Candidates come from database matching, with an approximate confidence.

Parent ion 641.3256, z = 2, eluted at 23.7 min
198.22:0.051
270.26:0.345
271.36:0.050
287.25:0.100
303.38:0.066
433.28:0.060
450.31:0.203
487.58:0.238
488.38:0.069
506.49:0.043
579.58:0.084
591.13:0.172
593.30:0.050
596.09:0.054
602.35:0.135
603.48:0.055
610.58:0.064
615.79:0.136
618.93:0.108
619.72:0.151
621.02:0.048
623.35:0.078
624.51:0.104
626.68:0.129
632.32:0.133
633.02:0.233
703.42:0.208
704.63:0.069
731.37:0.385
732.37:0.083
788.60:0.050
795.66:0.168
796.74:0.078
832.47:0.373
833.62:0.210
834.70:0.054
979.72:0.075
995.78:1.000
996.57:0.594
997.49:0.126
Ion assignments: {"y2": 303.38, "y4": 487.58, "y5": 602.35, "y6": 703.42, "y7": 832.47, "y8": 995.78, "y9++": 591.13, "b2": 287.25, "b3": 450.31, "b4": 579.58, "b6": 795.66, "b8": 979.72, "b2-NH3": 270.26, "b3-NH3": 433.28, "p-H2O++": 632.32, "y4 M+1": 488.38, "y5 M+1": 603.48, "b6 M+1": 796.74, "y7 M+1": 833.62}
Assignment: TK(+57.02)YETDAIQR - fair, 65%; alternatively (+57.02)-TKYETDAIQR - speculative, 25%
Observed mass: 1280.637 Da

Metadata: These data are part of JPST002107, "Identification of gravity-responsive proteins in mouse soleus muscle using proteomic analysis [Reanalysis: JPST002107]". Source species: Mus musculus. Conditions of this sample: strain: C57BL/6J; material: soleus muscle; treatment: hypergravity. The enzyme used for digestion was trypsin. The mass spectrometer was LTQ Orbitrap Elite. MS2 resolution: low (0.5 m/z tolerance).